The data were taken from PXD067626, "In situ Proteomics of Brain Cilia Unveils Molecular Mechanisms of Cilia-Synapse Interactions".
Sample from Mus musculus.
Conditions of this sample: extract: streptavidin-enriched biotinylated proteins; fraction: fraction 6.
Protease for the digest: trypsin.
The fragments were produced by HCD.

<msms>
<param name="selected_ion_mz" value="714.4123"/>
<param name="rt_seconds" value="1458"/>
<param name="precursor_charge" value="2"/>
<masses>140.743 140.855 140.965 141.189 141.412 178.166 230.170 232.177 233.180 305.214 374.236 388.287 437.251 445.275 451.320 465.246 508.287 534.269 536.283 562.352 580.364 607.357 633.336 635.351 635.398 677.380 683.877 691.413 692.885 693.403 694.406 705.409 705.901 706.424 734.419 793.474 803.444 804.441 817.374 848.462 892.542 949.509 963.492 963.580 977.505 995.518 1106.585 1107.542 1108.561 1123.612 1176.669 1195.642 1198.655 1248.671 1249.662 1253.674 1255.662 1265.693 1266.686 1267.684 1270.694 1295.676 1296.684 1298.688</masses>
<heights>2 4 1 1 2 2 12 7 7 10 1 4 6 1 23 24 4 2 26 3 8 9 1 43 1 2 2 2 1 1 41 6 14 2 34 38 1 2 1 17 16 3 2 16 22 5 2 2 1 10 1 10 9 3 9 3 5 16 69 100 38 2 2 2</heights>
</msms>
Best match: (tmtpro)-C(cam)AVVNEK(tmtpro)
Confidence: near certain, 99%
Modified residues: a TMTpro tag on the N-terminus, carbamidomethylation on C1 and a TMTpro tag on K7
Theoretical neutral mass: 1426.8099 Da
Intensity explained: 51%
Backbone bonds with an ion: 6 of 6
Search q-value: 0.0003
Protein: Vesicle-fusing ATPase (Nsf, P46460)
Order not fixed by the main ion series: none
Peak assignments: intact tag at 305.21, a1 at 437.25, y1 at 451.32, b1 at 465.25, a2 at 508.29, b2 at 536.28, y2-H2O at 562.35, y2 at 580.36, a3 at 607.36, b3 at 635.35, y3-NH3 at 677.38, y3 at 694.41, p-H2O 2+ at 705.41, p-NH3 2+ at 705.90, a4 at 706.42, b4 at 734.42, y4 at 793.47, b5 at 848.46, y5 at 892.54, a6 at 949.51, y6 at 963.58, b6 at 977.51